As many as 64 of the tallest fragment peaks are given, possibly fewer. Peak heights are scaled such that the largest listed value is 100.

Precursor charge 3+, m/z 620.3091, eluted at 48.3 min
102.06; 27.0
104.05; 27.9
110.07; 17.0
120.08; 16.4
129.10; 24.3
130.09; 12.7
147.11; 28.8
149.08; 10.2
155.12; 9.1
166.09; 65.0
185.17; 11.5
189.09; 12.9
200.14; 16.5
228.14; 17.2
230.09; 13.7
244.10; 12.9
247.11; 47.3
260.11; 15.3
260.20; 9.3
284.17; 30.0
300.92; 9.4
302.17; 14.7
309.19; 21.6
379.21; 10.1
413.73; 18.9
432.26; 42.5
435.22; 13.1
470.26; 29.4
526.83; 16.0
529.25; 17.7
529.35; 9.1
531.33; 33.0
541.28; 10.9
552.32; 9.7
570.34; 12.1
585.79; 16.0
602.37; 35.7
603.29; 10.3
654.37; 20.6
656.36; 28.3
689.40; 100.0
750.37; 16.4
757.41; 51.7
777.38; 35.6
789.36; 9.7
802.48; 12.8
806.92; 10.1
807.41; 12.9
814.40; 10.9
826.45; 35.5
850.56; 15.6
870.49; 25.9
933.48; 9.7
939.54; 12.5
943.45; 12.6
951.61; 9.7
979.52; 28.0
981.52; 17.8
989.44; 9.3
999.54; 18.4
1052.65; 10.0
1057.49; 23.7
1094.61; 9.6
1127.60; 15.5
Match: VM(+15.99)INEEGAELTSVWHK
Conf.: probable
Modified residues: oxidation on M2 | Share of listed intensity explained: 35% | Cleavages seen: 11 of 15 | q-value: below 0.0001 | Neutral mass: 1857.905 Da
Marked peaks:
757.41 → y6
247.11 → b2
470.26 → y3
147.11 → y1
656.36 → y5
104.05 → M immonium
102.06 → E immonium
870.49 → y7
129.10 → y1-H2O
999.54 → y8
981.52 → y8-H2O
110.07 → H immonium
750.37 → y13^2+
1127.60 → y10
302.17 → int(LTS)
807.41 → y14^2+ 13C
130.09 → y1-NH3
603.29 → b5
379.21 → y6^2+
806.92 → y14^2+
789.36 → b7
989.44 → b9

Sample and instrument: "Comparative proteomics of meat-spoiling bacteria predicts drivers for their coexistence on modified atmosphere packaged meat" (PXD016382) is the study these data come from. Proteins were subjected to digestion with trypsin. Instrument: Q Exactive HF-X; fragmentation: HCD.